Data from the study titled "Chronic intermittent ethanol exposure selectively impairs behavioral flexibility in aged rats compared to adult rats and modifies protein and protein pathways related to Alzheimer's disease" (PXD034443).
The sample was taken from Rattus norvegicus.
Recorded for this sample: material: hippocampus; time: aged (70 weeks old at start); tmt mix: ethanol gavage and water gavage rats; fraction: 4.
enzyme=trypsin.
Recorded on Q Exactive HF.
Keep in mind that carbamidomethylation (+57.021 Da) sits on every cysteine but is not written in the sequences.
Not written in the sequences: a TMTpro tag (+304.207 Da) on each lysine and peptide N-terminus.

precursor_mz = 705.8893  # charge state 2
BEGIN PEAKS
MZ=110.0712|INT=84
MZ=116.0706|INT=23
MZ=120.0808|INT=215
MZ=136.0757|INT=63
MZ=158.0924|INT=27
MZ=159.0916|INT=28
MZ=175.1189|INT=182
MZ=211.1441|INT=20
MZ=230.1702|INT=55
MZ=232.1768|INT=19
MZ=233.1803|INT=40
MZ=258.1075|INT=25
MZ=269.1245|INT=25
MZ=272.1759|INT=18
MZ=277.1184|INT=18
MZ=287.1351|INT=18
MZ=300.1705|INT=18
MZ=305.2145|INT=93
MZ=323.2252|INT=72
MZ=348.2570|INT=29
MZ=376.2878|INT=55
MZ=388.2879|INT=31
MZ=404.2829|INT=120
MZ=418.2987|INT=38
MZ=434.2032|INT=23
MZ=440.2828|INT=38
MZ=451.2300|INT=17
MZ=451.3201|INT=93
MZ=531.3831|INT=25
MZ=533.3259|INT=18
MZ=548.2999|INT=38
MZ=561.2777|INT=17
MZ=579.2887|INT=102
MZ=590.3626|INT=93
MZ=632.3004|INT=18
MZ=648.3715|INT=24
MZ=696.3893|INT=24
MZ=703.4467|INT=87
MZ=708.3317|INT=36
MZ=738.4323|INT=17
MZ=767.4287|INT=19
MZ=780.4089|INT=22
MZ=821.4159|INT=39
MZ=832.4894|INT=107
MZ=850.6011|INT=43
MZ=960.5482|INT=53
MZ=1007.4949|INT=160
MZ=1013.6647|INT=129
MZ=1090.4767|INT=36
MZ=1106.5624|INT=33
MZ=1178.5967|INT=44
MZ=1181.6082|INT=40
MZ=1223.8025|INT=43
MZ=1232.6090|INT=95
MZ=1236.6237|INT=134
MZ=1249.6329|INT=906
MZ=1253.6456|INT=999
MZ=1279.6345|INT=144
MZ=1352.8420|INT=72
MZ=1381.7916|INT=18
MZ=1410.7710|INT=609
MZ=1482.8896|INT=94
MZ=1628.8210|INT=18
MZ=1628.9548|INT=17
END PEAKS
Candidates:
1) VWIEQFER	secure
Modified residues: only the fixed ones | Precursor mass error: +0.9 ppm | Species: Rattus norvegicus | Neutral mass: 1409.764 Da
Ions assigned:
1410.7710 → prec
120.0808 → immonium F
175.1189 → y(1)
1007.4949 → y(7)
404.2829 → b(1)
832.4894 → b(4)
579.2887 → y(4)
305.2145 → whole tag
590.3626 → b(2)
703.4467 → b(3)
376.2878 → a(1)
960.5482 → b(5)
821.4159 → y(6)
708.3317 → y(5)
159.0916 → immonium W
158.0924 → y(1)-NH3
434.2032 → y(3)-NH3
287.1351 → y(2)-NH3
561.2777 → y(4)-H2O
451.2300 → y(3)